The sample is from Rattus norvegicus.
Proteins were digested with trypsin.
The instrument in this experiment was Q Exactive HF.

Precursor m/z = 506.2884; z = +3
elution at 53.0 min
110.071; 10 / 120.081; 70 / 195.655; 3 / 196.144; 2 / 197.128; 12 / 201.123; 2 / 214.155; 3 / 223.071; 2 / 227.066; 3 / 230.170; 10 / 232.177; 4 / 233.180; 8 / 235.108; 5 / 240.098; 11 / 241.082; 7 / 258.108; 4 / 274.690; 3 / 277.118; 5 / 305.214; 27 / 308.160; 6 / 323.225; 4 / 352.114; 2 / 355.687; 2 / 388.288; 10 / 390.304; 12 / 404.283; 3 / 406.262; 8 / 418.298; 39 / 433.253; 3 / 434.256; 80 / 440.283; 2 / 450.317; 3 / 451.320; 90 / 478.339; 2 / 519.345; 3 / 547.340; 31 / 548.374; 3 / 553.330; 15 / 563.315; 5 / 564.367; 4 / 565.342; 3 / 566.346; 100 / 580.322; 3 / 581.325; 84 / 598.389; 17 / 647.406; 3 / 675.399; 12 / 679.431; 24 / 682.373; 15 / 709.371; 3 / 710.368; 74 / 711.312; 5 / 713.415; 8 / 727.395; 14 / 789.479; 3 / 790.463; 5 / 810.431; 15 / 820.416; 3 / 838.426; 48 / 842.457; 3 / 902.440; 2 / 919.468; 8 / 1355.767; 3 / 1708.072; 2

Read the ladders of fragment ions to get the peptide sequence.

Converting the precursor at m/z 506.2884 (3+) to neutral mass gives 1515.843 Da.

y fragments, read from the C-terminus, starting with one water and one proton (19.018):
y1 451.320: +432.302 = K(+304.21)
y2 598.389: +147.069 = F
y3 713.415: +115.026 = D
y4 842.457: +129.042 = E
Final y -> MH+: 674.39 = a gap (residues unknown)

The b ladder begins at 1.007 (a proton) and is read from the N-terminus:
b1 418.298: +417.291 = L/I with the terminal +304.21
b2 547.340: +129.042 = E
b3 675.399: +128.059 = Q
b5 919.468: +244.069 = possibly D + E, or M(+15.99) + P
How far from the last b ion to MH+ minus water? 579.37 = possibly F + K(+304.21)

The peptide comes out as (tmtpro)-IEQEDFK(tmtpro), calculated mass 1515.843 Da. These steps cannot tell L from I.

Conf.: probable, 95%
Peak identities: 120.081 F immonium, 305.214 tag ion, 390.304 a1, 418.298 b1, 451.320 y1, 519.345 a2, 547.340 b2, 598.389 y2, 647.406 a3, 675.399 b3, 713.415 y3, 842.457 y4, 902.440 b5-NH3, 919.468 b5